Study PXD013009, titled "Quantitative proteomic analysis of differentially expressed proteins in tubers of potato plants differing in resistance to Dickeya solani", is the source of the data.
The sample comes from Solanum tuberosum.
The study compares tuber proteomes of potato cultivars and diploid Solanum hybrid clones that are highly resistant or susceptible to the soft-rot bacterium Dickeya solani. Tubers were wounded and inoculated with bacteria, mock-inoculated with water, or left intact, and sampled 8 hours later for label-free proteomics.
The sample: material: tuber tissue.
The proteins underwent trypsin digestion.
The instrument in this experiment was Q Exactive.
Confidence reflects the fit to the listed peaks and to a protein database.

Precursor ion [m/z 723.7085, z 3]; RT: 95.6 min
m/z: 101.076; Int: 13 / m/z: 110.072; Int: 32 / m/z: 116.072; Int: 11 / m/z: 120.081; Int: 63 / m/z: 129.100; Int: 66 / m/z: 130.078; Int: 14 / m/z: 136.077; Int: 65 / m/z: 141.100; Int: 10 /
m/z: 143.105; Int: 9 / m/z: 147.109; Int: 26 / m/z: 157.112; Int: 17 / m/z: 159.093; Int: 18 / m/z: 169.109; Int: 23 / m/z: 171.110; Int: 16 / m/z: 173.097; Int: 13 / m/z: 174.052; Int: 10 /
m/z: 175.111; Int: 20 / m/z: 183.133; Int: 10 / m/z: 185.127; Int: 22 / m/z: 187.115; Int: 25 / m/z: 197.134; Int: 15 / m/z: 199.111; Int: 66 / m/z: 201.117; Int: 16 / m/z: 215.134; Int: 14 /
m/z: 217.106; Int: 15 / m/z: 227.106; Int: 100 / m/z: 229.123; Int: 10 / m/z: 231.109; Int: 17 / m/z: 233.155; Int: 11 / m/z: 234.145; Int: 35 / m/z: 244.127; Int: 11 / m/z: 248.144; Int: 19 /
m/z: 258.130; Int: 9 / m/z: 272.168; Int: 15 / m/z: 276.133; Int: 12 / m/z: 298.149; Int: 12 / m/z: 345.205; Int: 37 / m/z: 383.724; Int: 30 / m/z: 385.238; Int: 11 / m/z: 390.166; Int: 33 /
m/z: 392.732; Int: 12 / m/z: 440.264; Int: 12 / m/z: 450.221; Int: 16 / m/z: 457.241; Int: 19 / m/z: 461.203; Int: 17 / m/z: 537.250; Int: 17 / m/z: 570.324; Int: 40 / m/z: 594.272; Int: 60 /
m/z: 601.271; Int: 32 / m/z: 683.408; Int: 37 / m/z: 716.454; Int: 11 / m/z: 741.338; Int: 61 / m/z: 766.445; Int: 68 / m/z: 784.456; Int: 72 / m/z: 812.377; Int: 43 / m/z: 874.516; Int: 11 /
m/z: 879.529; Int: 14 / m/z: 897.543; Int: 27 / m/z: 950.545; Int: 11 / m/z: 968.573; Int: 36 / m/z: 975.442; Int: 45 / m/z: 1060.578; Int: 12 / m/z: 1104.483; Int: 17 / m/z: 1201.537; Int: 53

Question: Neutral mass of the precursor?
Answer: Mass (neutral) 2168.104 Da, computed as (m/z − 1.00728) × 3.

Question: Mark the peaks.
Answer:
m/z 120.081: imm(F)
m/z 136.077: imm(Y)
m/z 185.127: int AL
m/z 229.123: b5^2+
m/z 234.145: y2
m/z 276.133: int AFG
m/z 383.724: b8-H2O^2+
m/z 390.166: int PEY
m/z 392.732: b8^2+
m/z 440.264: b9-H2O^2+
m/z 450.221: y4
m/z 457.241: b5
m/z 461.203: int APEY
m/z 537.250: y5
m/z 570.324: b6
m/z 594.272: y6
m/z 601.271: y11^2+
m/z 683.408: b7
m/z 741.338: y7
m/z 766.445: b8-H2O
m/z 784.456: b8
m/z 812.377: y8
m/z 879.529: b9-H2O
m/z 897.543: b9
m/z 968.573: b10
m/z 975.442: y9
m/z 1104.483: y10
m/z 1201.537: y11

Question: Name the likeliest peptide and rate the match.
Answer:
1) KGEAALLTIAPEYAFGSSESK (firm)

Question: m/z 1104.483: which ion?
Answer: The ion at m/z 1104.483 is y10, corresponding to the last 10 residues (EYAFGSSESK), charge 1+.

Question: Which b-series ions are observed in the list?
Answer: b5, b6, b7, b8, b9 and b10.